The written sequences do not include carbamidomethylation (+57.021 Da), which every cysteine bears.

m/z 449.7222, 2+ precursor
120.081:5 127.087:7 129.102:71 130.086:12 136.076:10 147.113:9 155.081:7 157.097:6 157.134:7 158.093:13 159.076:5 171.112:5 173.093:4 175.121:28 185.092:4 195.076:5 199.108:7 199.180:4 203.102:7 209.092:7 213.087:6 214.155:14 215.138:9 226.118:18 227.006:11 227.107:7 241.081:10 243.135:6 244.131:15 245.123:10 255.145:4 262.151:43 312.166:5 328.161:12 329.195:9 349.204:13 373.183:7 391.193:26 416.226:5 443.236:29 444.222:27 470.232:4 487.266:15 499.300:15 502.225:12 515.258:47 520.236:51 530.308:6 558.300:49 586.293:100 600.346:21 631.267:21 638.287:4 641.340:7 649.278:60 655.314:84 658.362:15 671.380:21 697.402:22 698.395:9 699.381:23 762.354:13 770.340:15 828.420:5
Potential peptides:
#1 KDPDNPGR | 98%
Chemical formula: C36H59N13O14 | Error: -0.7 ppm | Explained intensity: 21% | Backbone bonds with an ion: 5 of 7 | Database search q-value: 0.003 | Measured neutral mass: 897.430 Da | Specificity: one end was not made by the enzyme
Identified fragments: 158.093: y1-17, 175.121: y1, 226.118: b2-18, 244.131: b2, 312.166: y3-17, 328.161: y6^2, 329.195: y3, 443.236: y4, 638.287: y6-17, 655.314: y6, 770.340: y7

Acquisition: Sample: Homo sapiens. Peptides were generated by digestion with trypsin. Data were collected with HCD fragmentation on Orbitrap Exploris 480.